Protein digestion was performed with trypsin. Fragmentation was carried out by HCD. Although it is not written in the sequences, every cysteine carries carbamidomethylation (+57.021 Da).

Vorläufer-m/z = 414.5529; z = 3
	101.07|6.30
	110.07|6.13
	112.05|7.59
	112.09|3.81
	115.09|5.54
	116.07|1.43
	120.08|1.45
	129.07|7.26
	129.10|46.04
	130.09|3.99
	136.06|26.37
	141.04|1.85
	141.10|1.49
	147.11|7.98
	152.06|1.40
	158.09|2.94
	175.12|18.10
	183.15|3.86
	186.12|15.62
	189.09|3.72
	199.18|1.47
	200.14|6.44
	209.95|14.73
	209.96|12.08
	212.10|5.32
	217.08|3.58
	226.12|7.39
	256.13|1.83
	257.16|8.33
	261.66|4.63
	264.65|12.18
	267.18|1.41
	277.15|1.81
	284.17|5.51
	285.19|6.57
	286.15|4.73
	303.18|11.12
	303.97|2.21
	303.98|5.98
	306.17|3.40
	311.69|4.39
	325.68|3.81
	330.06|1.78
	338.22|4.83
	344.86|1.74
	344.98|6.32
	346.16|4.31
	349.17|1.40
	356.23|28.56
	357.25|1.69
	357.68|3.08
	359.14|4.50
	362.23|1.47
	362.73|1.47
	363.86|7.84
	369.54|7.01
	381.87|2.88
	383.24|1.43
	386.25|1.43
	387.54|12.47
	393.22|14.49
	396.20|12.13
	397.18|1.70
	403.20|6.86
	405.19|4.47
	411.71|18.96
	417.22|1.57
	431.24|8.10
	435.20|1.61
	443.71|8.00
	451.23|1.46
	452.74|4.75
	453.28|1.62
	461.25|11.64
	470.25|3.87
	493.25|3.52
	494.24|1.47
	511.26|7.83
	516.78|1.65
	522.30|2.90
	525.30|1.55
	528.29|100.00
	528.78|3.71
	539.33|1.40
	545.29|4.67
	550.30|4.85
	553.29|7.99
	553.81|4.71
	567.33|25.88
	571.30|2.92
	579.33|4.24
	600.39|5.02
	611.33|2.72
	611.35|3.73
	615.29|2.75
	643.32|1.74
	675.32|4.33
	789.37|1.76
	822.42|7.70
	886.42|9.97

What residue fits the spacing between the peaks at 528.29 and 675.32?
Here the gap is 147.03, a match for methionine (M) with oxidation with its residue mass of 147.04.

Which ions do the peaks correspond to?
175.12: y1 | 303.18: y2 | 431.24: y3 | 528.29: y4 | 264.65: y4^2 | 675.32: y5 | 789.37: y6 | 886.42: y7 | 443.71: y7^2 | 493.25: y8^2 | 129.07: b2 | 257.16: b3 | 356.23: b4 | 453.28: b5 | 567.33: b6 | 284.17: b6^2 | 357.68: b7^2 | 158.09: y1-NH3 | 286.15: y2-NH3 | 511.26: y4-NH3 | 256.13: y4-NH3^2 | 611.33: y5-CH4SO | 822.42: y7-CH4SO | 411.71: y7-CH4SO^2 | 435.20: y7-NH3^2 | 461.25: y8-CH4SO^2 | 120.08: b3-H2O^2 | 338.22: b4-H2O | 550.30: b6-NH3 | 349.17: b7-NH3^2 | 101.07: a2 | 539.33: a6 | 393.22: p-CH4SO^3 | 186.12: int GK | 212.10: int PN | 226.12: int PQ | 285.19: int GKV | 359.14: int PNM(ox) | 112.09: immonium R-NH3

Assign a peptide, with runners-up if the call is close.
AGKVPNM(ox)PQQR
Probability correct: 99%
Not ruled out: n/a

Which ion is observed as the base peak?
The identity of the m/z 528.29 peak is y4: the last 4 residues (PQQR), charge 1+.

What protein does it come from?
Ataxin-2 (Atxn2, O70305), residues 970 to 980.

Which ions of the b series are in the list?
b2, b3, b4, b5, b6 and b7.